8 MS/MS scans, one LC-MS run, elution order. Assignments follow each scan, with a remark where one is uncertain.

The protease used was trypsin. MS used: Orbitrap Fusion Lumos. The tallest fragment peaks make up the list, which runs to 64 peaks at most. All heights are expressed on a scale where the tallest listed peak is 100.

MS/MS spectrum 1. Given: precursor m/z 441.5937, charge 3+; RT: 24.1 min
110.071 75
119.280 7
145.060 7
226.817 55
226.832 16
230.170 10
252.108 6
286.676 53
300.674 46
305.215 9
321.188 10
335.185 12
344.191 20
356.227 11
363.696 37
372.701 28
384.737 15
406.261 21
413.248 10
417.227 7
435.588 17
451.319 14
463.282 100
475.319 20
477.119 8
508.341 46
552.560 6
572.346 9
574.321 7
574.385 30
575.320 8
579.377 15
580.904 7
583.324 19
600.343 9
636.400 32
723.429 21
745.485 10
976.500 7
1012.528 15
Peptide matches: {"[TMTpro]-TGHSGAGK[TMTpro]": 0.99}
PTMs: a TMTpro tag on the N-terminus and a TMTpro tag on K8
Molecular formula: C44[13C]14H97N13[15N]4O17
Residues the ladder does not order: none
Peak assignments: 451.32 = y1, 508.34 = y2, 579.38 = y3, 636.40 = y4, 723.43 = y5, 406.26 = b1, 463.28 = b2, 600.34 = b3, 300.67 = b3++, 344.19 = b4++, 372.70 = b5++, 335.19 = b4-H2O++, 363.70 = b5-H2O++, 572.35 = a3, 435.59 = prec-H2O+++, 145.06 = internal SG, 110.07 = immonium H, 305.22 = cleaved tag

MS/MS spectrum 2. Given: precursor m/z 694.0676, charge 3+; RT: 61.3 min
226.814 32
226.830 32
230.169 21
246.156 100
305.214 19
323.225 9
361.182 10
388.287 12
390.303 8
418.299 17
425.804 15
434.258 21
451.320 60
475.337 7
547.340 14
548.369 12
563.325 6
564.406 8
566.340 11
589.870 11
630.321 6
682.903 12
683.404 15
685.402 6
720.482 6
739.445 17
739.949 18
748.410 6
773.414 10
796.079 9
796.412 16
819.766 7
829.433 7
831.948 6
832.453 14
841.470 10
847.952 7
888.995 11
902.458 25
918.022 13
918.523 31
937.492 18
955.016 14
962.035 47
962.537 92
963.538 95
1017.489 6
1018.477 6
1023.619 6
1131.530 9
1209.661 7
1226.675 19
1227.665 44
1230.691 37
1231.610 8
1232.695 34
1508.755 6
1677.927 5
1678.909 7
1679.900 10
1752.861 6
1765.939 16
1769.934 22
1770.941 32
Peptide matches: {"[TMTpro]-IK[TMTpro]VNDEGIIEDAR": 0.99}
PTMs: a TMTpro tag on the N-terminus and a TMTpro tag on K2
Molecular formula: C78[13C]14H156N20[15N]4O29
Residues the ladder does not order: I9-E10, A12-R13
Peak assignments: 246.16 = y2, 361.18 = y3, 773.41 = y7, 902.46 = y8, 1017.49 = y9, 1131.53 = y10, 831.95 = y12++, 418.30 = b1, 425.80 = b2++, 475.34 = b3++, 589.87 = b5++, 682.90 = b7++, 739.45 = b8++, 918.02 = b11++, 390.30 = a1, 305.21 = cleaved tag, 683.40 = b7++ 13C, 739.95 = b8++ 13C

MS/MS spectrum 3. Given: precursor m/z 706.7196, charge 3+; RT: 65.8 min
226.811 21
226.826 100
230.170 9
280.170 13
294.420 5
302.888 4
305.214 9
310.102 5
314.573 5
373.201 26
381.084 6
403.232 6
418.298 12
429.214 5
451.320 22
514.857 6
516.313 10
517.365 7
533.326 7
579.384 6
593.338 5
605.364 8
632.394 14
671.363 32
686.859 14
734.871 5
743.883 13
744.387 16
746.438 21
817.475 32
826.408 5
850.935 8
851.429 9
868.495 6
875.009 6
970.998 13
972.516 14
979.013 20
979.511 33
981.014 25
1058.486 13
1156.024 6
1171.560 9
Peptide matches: {"[TMTpro]-LVN[Deamidated]NAILGGTDADRVER": 0.98}
PTMs: a TMTpro tag on the N-terminus and deamidation on N3
Molecular formula: C83[13C]7H153N25[15N]2O31
Protein's organism: Bdellovibrio bacteriovorus
Residues the ladder does not order: I6-D11, A12-D13, V15-E16
Peak assignments: 403.23 = y3, 280.17 = y4++, 373.20 = y6++, 686.86 = y13++, 743.88 = y14++, 850.94 = y16++, 418.30 = b1, 517.37 = b2, 632.39 = b3, 746.44 = b4, 817.48 = b5, 972.52 = b16++, 1058.49 = y10-NH3, 1171.56 = y11-NH3, 734.87 = y14-H2O++, 305.21 = cleaved tag, 744.39 = y14++ 13C

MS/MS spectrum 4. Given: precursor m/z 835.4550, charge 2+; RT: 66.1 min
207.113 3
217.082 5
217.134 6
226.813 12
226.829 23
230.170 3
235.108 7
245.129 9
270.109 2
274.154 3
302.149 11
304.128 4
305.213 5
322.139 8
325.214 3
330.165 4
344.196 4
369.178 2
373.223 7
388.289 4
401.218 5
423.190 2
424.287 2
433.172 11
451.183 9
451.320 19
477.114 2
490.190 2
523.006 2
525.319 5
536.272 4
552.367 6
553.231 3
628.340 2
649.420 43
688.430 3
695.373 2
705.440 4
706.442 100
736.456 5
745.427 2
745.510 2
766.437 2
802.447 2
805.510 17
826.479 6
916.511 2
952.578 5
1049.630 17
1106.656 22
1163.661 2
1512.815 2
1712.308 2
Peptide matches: {"YASEIGPFVGPTK[TMTpro]": 0.99}
PTMs: a TMTpro tag on K13
Molecular formula: C72[13C]7H121N15[15N]2O22
Protein's organism: Bdellovibrio bacteriovorus
Residues the ladder does not order: Y1-A2
Peak assignments: 451.32 = y1, 552.37 = y2, 649.42 = y3, 706.44 = y4, 805.51 = y5, 952.58 = y6, 1049.63 = y7, 525.32 = y7++, 1106.66 = y8, 235.11 = b2, 322.14 = b3, 451.18 = b4, 688.43 = y4-H2O, 304.13 = b3-H2O, 433.17 = b4-H2O, 207.11 = a2, 423.19 = a4, 217.08 = internal SE, 217.13 = internal PF-CO, 245.13 = internal PF, 302.15 = internal GPF, 330.17 = internal SEI, 344.20 = internal PFV, 401.22 = internal GPFV, 305.21 = cleaved tag

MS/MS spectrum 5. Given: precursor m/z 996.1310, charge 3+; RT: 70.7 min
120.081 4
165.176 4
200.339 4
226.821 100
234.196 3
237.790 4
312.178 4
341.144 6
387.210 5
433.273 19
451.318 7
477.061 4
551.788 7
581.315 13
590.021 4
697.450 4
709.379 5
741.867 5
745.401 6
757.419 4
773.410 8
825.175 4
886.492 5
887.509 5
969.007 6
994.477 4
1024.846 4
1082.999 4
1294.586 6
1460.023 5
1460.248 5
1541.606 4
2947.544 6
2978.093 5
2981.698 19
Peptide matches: {"[TMTpro]-QPQDIDTMFTFSM[Oxidation]EGNNQPTAHR at M+1": 0.50, "[TMTpro]-QPQDIDTM[Oxidation]FTFSMEGNNQPTAHR at M+1": 0.35}
The site of the modification is ambiguous.
Peak assignments (top candidate): 312.18 = y2, 581.32 = y5, 709.38 = y6, 994.48 = y9, 433.27 = b1, 773.41 = b4, 886.49 = b5, 341.14 = internal PQD, 120.08 = immonium F

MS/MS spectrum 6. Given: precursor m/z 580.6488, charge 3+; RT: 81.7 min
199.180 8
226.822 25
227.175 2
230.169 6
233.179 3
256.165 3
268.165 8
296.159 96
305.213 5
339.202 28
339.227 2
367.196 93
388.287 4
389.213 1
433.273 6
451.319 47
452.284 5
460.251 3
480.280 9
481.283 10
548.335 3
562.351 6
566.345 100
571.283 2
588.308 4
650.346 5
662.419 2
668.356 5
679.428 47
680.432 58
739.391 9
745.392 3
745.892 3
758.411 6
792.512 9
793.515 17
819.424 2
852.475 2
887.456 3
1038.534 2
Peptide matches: {"[TMTpro]-FESALEGLQAVDR at M+1": 0.90}
PTMs: a TMTpro tag on the N-terminus
Molecular formula: C70[13C]7H124N18[15N]2O25
Protein's organism: Bdellovibrio bacteriovorus
Residues the ladder does not order: E2-S3, V11-R13
Peak assignments: 389.21 = y3, 460.25 = y4, 588.31 = y5, 758.41 = y7, 887.46 = y8, 452.28 = b1, 668.36 = b3, 739.39 = b4, 852.48 = b5, 1038.53 = b7, 571.28 = y5-NH3, 650.35 = b3-H2O, 305.21 = cleaved tag

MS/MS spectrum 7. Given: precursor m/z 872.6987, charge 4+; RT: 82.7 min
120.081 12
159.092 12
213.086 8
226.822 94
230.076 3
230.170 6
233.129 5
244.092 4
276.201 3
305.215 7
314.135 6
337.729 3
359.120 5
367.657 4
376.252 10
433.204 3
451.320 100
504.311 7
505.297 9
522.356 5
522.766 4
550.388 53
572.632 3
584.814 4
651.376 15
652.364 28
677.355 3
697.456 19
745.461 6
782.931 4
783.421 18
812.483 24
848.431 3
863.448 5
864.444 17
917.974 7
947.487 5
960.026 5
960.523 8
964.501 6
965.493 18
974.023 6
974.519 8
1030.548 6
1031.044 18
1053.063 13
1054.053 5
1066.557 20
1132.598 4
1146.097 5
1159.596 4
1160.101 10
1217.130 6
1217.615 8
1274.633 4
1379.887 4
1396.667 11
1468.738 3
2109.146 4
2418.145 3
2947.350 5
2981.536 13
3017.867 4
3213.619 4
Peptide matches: {"[TMTpro]-AQ[Deamidated]FPDTPYIARPGNINAWDNEDFVK[TMTpro]": 0.85}
PTMs: a TMTpro tag on the N-terminus, deamidation on Q2 and a TMTpro tag on K25
Molecular formula: C147[13C]14H237N35[15N]4O47
Residues the ladder does not order: P4-D5, P7-R11, P12-I15, N20-E21
Peak assignments: 451.32 = y1, 550.39 = y2, 697.46 = y3, 812.48 = y4, 376.25 = b1, 505.30 = b2, 652.36 = b3, 864.44 = b5, 965.49 = b6, 783.42 = b11++, 974.02 = b15++, 1031.04 = b16++, 1066.56 = b17++, 1159.60 = b18++, 1217.13 = b19++, 947.49 = b6-H2O, 213.09 = internal PD, 230.08 = internal DN, 244.09 = internal NE, 314.14 = internal PDT, 359.12 = internal DNE, 120.08 = immonium F, 159.09 = immonium W, 305.22 = cleaved tag, 974.52 = b15++ 13C, 1160.10 = b18++ 13C

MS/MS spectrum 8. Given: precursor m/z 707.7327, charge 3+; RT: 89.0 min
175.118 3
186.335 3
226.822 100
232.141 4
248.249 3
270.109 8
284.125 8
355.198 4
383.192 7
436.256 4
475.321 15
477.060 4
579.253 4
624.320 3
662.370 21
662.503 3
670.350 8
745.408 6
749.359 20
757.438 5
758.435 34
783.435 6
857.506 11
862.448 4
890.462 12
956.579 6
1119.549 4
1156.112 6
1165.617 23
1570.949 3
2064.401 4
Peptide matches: {"[TMTpro]-GLPADVVPGDILLLD[Dehydrated]DGR": 0.20, "[TMTpro]-GLPADVVPGDILLLDD[Dehydrated]GR": 0.20}
The site of the modification is ambiguous.
Peak assignments (top candidate): 175.12 = y1, 232.14 = y2, 670.35 = y6, 783.44 = y7, 1165.62 = y11, 475.32 = b2, 758.44 = b5, 857.51 = b6, 956.58 = b7, 270.11 = internal PGD, 284.13 = internal PAD, 383.19 = internal PADV